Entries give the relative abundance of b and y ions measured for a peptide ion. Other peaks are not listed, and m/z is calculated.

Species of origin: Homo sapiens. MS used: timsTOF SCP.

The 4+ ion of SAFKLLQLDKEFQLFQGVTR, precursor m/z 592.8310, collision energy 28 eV
280.661(0.81) [y5^2],
354.195(0.92) [y6^2],
375.235(0.45) [y3],
394.737(0.75) [b7^2],
432.257(0.51) [y4],
434.240(0.52) [b4],
547.324(0.67) [b5],
560.315(1.00) [y5],
637.361(0.66) [b11^2],
660.408(0.17) [b6],
707.383(0.22) [y6],
774.925(0.42) [b13^2],
831.467(0.60) [b14^2],
901.551(0.42) [b8],
1016.578(0.43) [b9]

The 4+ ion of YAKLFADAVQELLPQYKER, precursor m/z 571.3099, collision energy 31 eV
362.193(0.92) [y5^2],
405.213(0.92) [b7^2],
410.719(1.00) [y6^2],
476.287(0.51) [b4],
523.803(0.87) [y8^2],
595.320(0.61) [y4],
723.378(0.61) [y5],
809.419(0.52) [b7],
820.431(0.64) [y6],
844.456(0.39) [b15^2],
880.456(0.47) [b8],
933.515(0.10) [y7],
979.525(0.87) [b9],
1046.599(0.21) [y8],
1303.700(0.60) [y10]

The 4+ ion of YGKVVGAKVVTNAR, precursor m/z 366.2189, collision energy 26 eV
246.156(0.31) [y2],
360.199(0.19) [y3],
448.255(0.29) [b4],
461.247(1.00) [y4],
547.324(0.26) [b5],
560.315(0.72) [y5],
644.375(0.14) [b13^2],
659.383(0.45) [y6],
675.382(0.30) [b7],
787.478(0.17) [y7],
803.477(0.22) [b8],
858.516(0.15) [y8],
915.537(0.04) [y9],
1014.605(0.16) [y10]

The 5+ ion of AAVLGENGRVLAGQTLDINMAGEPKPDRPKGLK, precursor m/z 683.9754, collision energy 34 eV
242.150(1.00) [b3],
349.737(0.58) [y6^2],
355.234(0.46) [b4],
484.270(0.57) [b10^2],
519.825(0.43) [y9^2],
541.298(0.25) [b6],
542.366(0.43) [y5],
568.351(0.40) [y10^2],
576.330(0.78) [b12^2],
661.383(0.44) [y12^2],
668.870(0.30) [b14^2],
696.902(0.61) [y13^2],
698.467(0.31) [y6],
762.422(0.28) [y14^2],
819.443(0.60) [y15^2],
868.464(0.22) [b9],
875.985(0.56) [y16^2],
910.547(0.30) [y8],
933.499(0.49) [y17^2],
947.013(0.34) [b19^2],
990.041(0.40) [y18^2],
1012.533(0.52) [b20^2],
1040.565(0.25) [y19^2]

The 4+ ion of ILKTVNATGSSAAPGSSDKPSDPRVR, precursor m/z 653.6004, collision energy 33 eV
227.175(0.40) [b2],
264.174(0.86) [y4^2],
274.187(0.50) [y2],
335.218(0.96) [b6^2],
355.270(0.53) [b3],
413.730(0.59) [y7^2],
421.261(0.68) [b8^2],
456.318(0.56) [b4],
477.778(0.38) [y8^2],
493.287(0.46) [b10^2],
527.341(0.63) [y4],
535.291(0.40) [y9^2],
536.803(0.36) [b11^2],
555.386(0.21) [b5],
572.322(0.64) [b12^2],
578.807(0.47) [y10^2],
622.323(0.87) [y11^2],
650.834(0.75) [y12^2],
669.429(0.25) [b6],
699.360(1.00) [y13^2],
729.400(0.25) [y6],
734.879(0.59) [y14^2],
740.466(0.58) [b7],
770.397(0.35) [y15^2],
826.453(0.56) [y7],
841.514(0.23) [b8],
857.429(0.83) [y17^2],
898.536(0.39) [b9],
936.464(0.48) [y19^2],
954.548(0.28) [y8],
1072.600(0.12) [b11],
1143.637(0.23) [b12]

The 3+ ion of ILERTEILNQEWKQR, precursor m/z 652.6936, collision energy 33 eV
303.178(0.67) [y2],
371.708(0.91) [b6^2],
428.250(0.50) [b7^2],
431.272(0.35) [y3],
437.730(0.73) [y6^2],
494.752(0.58) [y7^2],
551.294(0.63) [y8^2],
613.367(0.28) [b5],
617.352(0.54) [y4],
742.409(0.54) [b6],
746.394(1.00) [y5],
800.931(0.47) [y12^2],
855.493(0.43) [b7],
874.453(0.17) [y6],
968.578(0.83) [b8],
988.496(0.55) [y7]

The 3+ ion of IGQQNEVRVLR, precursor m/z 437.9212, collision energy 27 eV
288.203(0.30) [y2],
386.245(0.35) [y6^2],
387.271(0.41) [y3],
443.267(0.48) [y7^2],
507.296(0.60) [y8^2],
569.322(0.44) [b10^2],
571.325(0.51) [y9^2],
599.836(1.00) [y10^2],
670.315(0.24) [b6],
885.526(0.16) [y7]

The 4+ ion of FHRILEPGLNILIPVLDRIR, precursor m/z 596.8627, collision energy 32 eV
277.664(0.79) [b4^2],
285.135(0.40) [b2],
334.206(0.49) [b5^2],
386.245(0.79) [y6^2],
398.727(0.60) [b6^2],
434.772(0.83) [y7^2],
441.236(0.21) [b3],
444.304(0.18) [y3],
447.253(0.24) [b7^2],
475.764(0.56) [b8^2],
491.314(0.34) [y8^2],
547.856(0.65) [y9^2],
554.320(0.58) [b4],
589.327(0.55) [b10^2],
604.398(0.21) [y10^2],
661.419(0.57) [y11^2],
667.404(1.00) [b5],
717.961(0.38) [y12^2],
746.472(0.54) [y13^2],
771.484(0.33) [y6],
794.998(0.24) [y14^2],
796.446(0.29) [b6],
868.536(0.51) [y7],
950.521(0.14) [b8],
1094.704(0.29) [y9]